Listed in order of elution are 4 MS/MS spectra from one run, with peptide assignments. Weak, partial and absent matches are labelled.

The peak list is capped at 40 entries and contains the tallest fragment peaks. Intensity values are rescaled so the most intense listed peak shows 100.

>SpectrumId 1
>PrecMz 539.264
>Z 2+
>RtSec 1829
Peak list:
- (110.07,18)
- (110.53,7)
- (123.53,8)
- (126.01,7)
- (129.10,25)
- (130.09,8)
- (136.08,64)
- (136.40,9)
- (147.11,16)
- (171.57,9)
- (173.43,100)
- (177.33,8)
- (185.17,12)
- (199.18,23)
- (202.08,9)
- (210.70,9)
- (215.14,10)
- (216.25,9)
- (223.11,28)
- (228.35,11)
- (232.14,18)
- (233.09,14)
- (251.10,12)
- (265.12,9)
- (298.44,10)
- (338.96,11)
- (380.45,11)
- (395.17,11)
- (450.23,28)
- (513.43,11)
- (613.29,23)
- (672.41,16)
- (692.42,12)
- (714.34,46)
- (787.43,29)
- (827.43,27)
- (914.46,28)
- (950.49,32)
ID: YSLTYTSSR
Probability: 0.98
Could also be: none
Modifications: none
Chemical formula: C47H72N12O17
Measured neutral mass: 1076.513 Da
Stretches of unproven order: T6-R9
Identified fragments:
y4 450.23
y5 613.29
y6 714.34
y7 827.43
y8 914.46
b2 251.10
b2-H2O 233.09
a2 223.11
Imm-Y 136.08

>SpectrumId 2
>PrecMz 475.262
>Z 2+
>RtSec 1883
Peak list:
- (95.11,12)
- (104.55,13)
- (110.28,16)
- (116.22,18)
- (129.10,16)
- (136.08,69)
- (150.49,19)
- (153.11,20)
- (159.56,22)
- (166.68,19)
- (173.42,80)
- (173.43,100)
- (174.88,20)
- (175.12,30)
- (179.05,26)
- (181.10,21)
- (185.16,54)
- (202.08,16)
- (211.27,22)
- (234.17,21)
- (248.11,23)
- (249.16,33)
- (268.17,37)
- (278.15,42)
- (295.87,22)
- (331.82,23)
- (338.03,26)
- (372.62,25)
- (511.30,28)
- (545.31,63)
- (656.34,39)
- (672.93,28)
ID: none found
Measured neutral mass: 948.509 Da

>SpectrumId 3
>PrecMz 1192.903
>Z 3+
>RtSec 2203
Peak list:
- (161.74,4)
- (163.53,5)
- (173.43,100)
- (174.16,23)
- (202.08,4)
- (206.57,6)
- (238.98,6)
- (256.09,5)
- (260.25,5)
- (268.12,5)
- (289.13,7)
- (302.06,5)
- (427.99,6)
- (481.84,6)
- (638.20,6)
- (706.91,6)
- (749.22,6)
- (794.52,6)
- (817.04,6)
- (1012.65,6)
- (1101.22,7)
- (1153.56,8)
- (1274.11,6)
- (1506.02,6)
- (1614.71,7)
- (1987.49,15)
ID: unknown
Measured neutral mass: 3575.687 Da

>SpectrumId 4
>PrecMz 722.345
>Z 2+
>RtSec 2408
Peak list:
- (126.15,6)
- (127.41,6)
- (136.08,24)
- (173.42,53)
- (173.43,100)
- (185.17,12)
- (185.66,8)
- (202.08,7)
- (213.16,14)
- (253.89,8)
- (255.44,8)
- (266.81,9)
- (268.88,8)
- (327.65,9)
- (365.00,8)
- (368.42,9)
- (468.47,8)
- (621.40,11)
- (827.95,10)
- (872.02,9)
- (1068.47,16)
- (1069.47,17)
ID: unassigned
Measured neutral mass: 1442.675 Da

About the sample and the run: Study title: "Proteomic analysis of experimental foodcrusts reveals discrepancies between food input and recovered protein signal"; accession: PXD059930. Salmon, beef fat and beetroot were mixed in 20% steps (21 mixtures), cooked repeatedly in ceramic vessels and the charred foodcrust was sampled after the 1st, 5th and 9th cooking and after 52 days of burial. Proteomics tested how well the recovered proteins reflect the food input. This deposit holds a few food reference runs and a foodcrust run. Foodcrust extracted in 6 M GuHCl, reduced/alkylated (TCEP/CAA), SP3 bead clean-up, trypsin digestion, C18 ZipTip desalting; nanoLC C18 on Orbitrap Fusion, positive mode DDA top12, HCD. The peptides result from digestion with trypsin. Which instrument and fragmentation? Orbitrap Fusion and HCD.